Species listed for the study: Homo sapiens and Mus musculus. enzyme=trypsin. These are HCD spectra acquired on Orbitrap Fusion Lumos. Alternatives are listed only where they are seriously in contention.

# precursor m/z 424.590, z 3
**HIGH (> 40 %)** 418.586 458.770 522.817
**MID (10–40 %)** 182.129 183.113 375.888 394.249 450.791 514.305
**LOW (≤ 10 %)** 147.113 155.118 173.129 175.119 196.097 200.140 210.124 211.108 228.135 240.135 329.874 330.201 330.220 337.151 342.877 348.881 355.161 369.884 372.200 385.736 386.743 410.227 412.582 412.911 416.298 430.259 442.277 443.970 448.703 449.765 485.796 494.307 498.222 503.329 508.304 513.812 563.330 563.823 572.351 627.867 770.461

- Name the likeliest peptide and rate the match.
  QVGSIQRSIRK (confidence 0.99)

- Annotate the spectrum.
  147.113 -> y1; 200.140 -> a2; 210.124 -> b2-H2O; 211.108 -> b2-NH3; 228.135 -> b2; 329.874 -> y8 3+; 330.220 -> y5 2+; 348.881 -> y9 3+; 355.161 -> b4-NH3; 372.200 -> internal-QRS; 385.736 -> y6-NH3 2+; 394.249 -> y6 2+; 416.298 -> y3; 418.586 -> p-H2O 3+; 442.277 -> y7-NH3 2+; 450.791 -> y7 2+; 485.796 -> y8-NH3 2+; 494.307 -> y8 2+; 503.329 -> y4; 513.812 -> y9-H2O 2+; 514.305 -> y9-NH3 2+; 522.817 -> y9 2+; 563.330 -> b10 2+; 572.351 -> y10 2+; 770.461 -> y6-NH3